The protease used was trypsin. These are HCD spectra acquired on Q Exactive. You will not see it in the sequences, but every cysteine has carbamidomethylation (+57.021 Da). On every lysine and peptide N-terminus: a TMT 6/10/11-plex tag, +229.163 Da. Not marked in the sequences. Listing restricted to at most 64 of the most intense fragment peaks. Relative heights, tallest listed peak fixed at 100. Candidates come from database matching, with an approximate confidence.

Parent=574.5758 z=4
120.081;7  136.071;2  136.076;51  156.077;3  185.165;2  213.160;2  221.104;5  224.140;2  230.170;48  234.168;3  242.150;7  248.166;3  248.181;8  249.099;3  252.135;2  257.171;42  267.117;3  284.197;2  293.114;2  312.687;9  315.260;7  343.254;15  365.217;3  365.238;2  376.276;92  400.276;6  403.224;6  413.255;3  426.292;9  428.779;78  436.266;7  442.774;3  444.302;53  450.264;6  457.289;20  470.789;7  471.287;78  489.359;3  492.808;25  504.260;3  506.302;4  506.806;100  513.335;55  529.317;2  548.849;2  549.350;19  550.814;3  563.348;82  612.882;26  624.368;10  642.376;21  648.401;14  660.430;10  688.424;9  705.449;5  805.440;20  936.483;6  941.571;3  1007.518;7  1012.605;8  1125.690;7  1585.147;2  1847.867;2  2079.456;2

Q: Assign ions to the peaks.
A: y1 +K at 376.276, y2 +H at 513.335, y2²⁺ at 257.171, y3 +E at 642.376, y4 +Y at 805.440, y4²⁺ at 403.224, y5 +M at 936.483, y6 +A at 1007.518, y6²⁺ at 504.260, b1 +L at 343.254, b2 +T at 444.302, b4 +PF at 688.424, y3-H2O at 624.368, y3-H2O²⁺ at 312.687, b2-H2O at 426.292, b7-CH4SO at 941.571, b8-CH4SO at 1012.605, b9-CH4SO at 1125.690, a1 at 315.260, a4 at 660.430, internal-LV-CO at 185.165, internal-LV at 213.160, internal-LGA at 242.150, internal-ALV at 284.197, internal-YE at 293.114, F immonium at 120.081, Y immonium at 136.076, tag ion at 230.170

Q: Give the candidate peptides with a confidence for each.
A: LTPFM(ox)LGALVAMYEHK, probability 0.90

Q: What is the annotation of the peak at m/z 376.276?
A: The ion observed at m/z 376.276 is y1. It represents the last residue (K), charge 1+.